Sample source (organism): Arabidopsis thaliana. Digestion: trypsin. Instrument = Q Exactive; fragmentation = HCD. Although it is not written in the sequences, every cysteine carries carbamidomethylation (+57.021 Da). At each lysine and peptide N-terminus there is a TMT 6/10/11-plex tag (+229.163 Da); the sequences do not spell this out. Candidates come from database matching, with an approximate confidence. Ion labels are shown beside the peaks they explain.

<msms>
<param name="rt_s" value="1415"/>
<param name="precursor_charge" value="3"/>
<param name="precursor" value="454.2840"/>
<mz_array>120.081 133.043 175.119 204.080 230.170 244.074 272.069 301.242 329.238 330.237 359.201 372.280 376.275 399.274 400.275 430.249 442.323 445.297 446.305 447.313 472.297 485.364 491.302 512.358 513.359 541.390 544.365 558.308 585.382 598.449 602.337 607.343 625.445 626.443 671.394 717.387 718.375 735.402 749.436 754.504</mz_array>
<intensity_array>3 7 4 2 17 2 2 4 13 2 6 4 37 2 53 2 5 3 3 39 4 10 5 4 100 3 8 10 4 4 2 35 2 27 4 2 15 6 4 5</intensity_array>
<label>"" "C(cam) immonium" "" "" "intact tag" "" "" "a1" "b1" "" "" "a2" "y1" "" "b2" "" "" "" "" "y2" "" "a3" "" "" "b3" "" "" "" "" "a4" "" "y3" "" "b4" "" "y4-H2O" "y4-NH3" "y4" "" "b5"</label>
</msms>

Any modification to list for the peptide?
No, nothing to report.

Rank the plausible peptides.
VALIQCAK
Estimated confidence: 0.99
Lower-ranked matches: none

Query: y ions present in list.
y1, y2, y3 and y4.